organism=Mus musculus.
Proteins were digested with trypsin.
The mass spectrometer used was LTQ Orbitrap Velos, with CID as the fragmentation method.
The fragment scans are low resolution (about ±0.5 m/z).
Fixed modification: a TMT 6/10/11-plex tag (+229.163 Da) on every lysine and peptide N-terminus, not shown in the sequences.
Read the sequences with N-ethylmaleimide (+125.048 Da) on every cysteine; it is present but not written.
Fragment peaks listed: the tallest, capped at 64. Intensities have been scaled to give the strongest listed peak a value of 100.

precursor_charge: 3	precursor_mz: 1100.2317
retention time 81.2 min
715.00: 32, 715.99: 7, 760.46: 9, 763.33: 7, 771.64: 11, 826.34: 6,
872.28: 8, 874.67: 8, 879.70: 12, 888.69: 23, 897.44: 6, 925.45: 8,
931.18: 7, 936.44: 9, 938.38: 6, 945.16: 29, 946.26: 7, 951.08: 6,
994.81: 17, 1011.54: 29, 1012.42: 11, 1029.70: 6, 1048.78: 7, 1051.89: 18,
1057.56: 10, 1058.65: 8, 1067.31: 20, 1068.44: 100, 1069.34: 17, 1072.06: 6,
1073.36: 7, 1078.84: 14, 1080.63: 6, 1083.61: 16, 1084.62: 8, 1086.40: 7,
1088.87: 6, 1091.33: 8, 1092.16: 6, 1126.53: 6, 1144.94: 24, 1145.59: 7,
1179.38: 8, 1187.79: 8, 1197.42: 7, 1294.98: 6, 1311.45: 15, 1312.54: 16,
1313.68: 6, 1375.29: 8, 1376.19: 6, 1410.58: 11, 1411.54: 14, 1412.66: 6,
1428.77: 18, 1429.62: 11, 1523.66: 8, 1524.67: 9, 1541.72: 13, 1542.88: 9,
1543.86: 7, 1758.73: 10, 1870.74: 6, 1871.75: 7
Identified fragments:
ion	m/z
y(7)	1011.54
y(8) +D	1126.53
y(9) +A	1197.42
y(10) +N	1311.45
y(11) +V	1410.58
y(12) +L	1523.66
y(15) +LPH	1870.74
y(17)²⁺ +QD	1057.56
y(19)²⁺ +PY	1187.79
b(6)	925.45
b(10)	1428.77
b(10)²⁺	715.00
b(11) +L	1541.72
b(11)²⁺	771.64
b(13)²⁺ +PH	888.69
b(14)²⁺ +L	945.16
b(15)²⁺ +V	994.81
b(16)²⁺ +N	1051.89
b(18)²⁺ +AD	1144.94
b(22)²⁺	1375.29
b(10)-NH3	1411.54
b(11)-NH3	1524.67
y(7) isotope	1012.42
y(10) isotope	1312.54
b(10)-NH3 isotope	1412.66
b(10) isotope	1429.62
b(11) isotope	1542.88
Putative peptide: RTPQNVPYQDLPHLVNADGQYLFCR [almost certain]
Elemental formula: C145[13C]4H225N40[15N]O42S
Error: +5.4 ppm
Intensity explained: 49%
From protein: Monoglyceride lipase (Mgll, O35678)
Residues: 9-33
Precursor neutral mass: 3297.673 Da